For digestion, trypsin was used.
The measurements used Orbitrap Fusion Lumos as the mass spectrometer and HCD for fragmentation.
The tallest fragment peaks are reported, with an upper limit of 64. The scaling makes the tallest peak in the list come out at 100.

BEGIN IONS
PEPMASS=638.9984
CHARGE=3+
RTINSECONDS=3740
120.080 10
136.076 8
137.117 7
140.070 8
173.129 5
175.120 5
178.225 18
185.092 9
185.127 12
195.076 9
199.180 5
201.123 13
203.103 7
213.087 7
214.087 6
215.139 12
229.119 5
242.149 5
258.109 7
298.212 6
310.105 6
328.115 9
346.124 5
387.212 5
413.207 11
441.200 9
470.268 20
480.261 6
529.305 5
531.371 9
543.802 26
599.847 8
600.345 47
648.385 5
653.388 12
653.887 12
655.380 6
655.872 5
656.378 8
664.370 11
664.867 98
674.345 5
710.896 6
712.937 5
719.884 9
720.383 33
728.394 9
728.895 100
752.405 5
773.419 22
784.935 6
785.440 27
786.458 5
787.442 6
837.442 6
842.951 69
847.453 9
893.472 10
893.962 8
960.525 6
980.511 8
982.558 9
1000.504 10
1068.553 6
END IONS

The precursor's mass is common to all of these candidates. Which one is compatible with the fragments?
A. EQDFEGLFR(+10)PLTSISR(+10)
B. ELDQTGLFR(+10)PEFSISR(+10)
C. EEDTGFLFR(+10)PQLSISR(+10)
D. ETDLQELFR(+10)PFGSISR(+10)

ETDLQELFR(+10)PFGSISR(+10), candidate D. The b and y ion matches total 3 for A, 3 for B, 2 for C and 12 for D.

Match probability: 99%
Assigned peaks:
y1 185.127
y7 773.419
y7++ 387.212
y8++ 470.268
y9++ 543.802
y10++ 600.345
y11++ 664.867
y12++ 728.895
y13++ 785.440
y14++ 842.951
y15++ 893.472
b3 346.124
y12-H2O++ 719.884
y12-NH3++ 720.383
b2-H2O 213.087
b3-H2O 328.115
b4-H2O 441.200
a2 203.103
SI-CO internal 173.129
SI internal 201.123
DL internal 229.119
LQ internal 242.149
QE internal 258.109
Imm-F 120.080